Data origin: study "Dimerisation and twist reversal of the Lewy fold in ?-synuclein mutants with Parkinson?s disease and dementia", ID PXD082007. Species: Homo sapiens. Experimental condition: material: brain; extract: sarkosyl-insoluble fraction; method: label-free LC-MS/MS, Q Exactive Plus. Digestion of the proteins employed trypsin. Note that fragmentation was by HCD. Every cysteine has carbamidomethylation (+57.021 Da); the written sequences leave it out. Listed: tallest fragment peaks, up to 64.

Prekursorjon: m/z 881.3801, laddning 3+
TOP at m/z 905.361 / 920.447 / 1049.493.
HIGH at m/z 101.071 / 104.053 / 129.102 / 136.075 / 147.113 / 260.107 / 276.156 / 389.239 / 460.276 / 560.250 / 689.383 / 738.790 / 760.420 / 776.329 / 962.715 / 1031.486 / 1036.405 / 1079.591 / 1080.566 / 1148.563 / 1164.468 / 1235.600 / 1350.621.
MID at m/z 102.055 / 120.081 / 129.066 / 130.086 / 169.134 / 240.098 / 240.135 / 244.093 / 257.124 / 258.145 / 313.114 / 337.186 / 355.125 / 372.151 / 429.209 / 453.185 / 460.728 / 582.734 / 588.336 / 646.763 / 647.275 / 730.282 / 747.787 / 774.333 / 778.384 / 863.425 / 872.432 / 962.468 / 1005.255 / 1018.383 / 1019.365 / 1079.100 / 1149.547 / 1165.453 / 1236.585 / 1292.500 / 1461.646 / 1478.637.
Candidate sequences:
- KNADMSEEMQQDSVECATQALEK (prob. 99%)
Modifications: only the fixed ones
Precursor mass error: -4.6 ppm
Intensity explained: 75%
Bonds covered: 19 of 22
From protein: Dynein light chain 1, cytoplasmic (DYNLL1, P63167)
Precursor neutral mass: 2641.118 Da
Order taken from the database: K1-D4
What each peak is: 147.113 -> y1 +K | 276.156 -> y2 +E | 389.239 -> y3 +L | 460.276 -> y4 +A | 588.336 -> y5 +Q | 689.383 -> y6 +T | 760.420 -> y7 +A | 920.447 -> y8 +C | 460.728 -> y8²⁺ | 1049.493 -> y9 +E | 1148.563 -> y10 +V | 1235.600 -> y11 +S | 1350.621 -> y12 +D | 429.209 -> b4 | 560.250 -> b5 +M | 647.275 -> b6 +S | 776.329 -> b7 +E | 905.361 -> b8 +E | 453.185 -> b8²⁺ | 1036.405 -> b9 +M | 1164.468 -> b10 +Q | 582.734 -> b10²⁺ | 646.763 -> b11²⁺ +Q | 747.787 -> b13²⁺ +DS | 129.102 -> y1-H2O | 130.086 -> y1-NH3 | 258.145 -> y2-H2O | 1031.486 -> y9-H2O | 1461.646 -> y13-NH3 | 1018.383 -> b9-H2O | 738.790 -> b13-H2O²⁺ | 244.093 -> internal QD | 257.124 -> internal QQ | 260.107 -> internal MQ | 372.151 -> internal QQD | 101.071 -> imm Q | 102.055 -> imm E | 104.053 -> imm M